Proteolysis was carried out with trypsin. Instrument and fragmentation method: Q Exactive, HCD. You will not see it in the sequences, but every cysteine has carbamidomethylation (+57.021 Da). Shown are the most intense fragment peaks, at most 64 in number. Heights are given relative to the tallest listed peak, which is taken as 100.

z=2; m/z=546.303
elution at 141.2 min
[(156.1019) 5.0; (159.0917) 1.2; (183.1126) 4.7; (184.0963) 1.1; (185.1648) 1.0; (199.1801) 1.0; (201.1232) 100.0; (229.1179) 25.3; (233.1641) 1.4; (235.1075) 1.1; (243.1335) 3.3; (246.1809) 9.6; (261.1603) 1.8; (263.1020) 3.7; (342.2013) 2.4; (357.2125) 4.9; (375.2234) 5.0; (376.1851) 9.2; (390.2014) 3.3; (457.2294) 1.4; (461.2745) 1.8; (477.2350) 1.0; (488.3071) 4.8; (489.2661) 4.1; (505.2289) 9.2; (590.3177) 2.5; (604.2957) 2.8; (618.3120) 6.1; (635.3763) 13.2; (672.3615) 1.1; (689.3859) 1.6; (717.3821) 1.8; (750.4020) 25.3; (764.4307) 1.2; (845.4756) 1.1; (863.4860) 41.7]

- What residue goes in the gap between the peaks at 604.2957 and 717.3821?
  The spacing of 113.0864 matches leucine or isoleucine (L/I), whose residue mass is 113.0841.

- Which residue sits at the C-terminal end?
  Residue: lysine (K).

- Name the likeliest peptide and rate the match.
  DILDFLEVK (prob. 99%)

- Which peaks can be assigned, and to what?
  201.1232 a2, 229.1179 b2, 233.1641 FL-CO internal, 235.1075 DF-CO internal, 243.1335 LE internal, 246.1809 y2, 261.1603 FL internal, 263.1020 DF internal, 342.2013 b3, 357.2125 y3-H2O, 375.2234 y3, 376.1851 LDF internal, 390.2014 FLE internal, 457.2294 b4, 488.3071 y4, 489.2661 ILDF internal, 505.2289 DFLE internal, 604.2957 b5, 635.3763 y5, 689.3859 a6, 717.3821 b6, 750.4020 y6, 845.4756 y7-H2O, 863.4860 y7

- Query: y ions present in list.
  y2, y3, y4, y5, y6 and y7.

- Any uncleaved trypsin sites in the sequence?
  None.

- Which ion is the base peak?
  mz=201.1232; ion=a2; description=the first 2 residues (DI), charge 1+, minus CO